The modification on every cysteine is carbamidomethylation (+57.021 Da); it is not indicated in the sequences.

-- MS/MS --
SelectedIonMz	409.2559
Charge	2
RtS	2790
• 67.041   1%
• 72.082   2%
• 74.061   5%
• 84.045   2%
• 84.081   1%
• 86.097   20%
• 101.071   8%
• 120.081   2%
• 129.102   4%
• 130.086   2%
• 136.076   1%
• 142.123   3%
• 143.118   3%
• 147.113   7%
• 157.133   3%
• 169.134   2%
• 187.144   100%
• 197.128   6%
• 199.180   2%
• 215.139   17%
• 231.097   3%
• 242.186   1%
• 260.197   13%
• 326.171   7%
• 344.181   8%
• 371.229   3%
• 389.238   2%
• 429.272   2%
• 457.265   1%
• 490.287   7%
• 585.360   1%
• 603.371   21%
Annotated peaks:
mz,ion
147.113,y1 +K
260.197,y2 +I
389.238,y3 +E
490.287,y4 +T
603.371,y5 +L
215.139,b2 +TI
429.272,b4 +LT
129.102,y1-H2O
130.086,y1-NH3
242.186,y2-H2O
371.229,y3-H2O
585.360,y5-H2O
197.128,b2-H2O
74.061,a1
187.144,a2
231.097,int(TE)
326.171,int(LTE-H2O)
344.181,int(LTE)
457.265,int(ILTE)
84.045,Imm-E-H2O
84.081,Imm-K-NH3
86.097,Imm-L/I
Possible identities:
#1 TILTEIK (prob. 0.98)
Monoisotopic mass: 816.4957 Da; Mass error: +1.9 ppm; Share of listed intensity explained: 90%; Precursor neutral mass: 816.497 Da; Order not fixed by the main ion series: T1-I2

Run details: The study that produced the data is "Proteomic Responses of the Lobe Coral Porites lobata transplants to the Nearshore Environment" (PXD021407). Biological source: Porites lobata. The sample: material: coral fragment; extract: host S9 post-mitochondrial protein fraction, tryptic digest. Digest: trypsin. Fragment spectra were generated by HCD and measured on Q Exactive.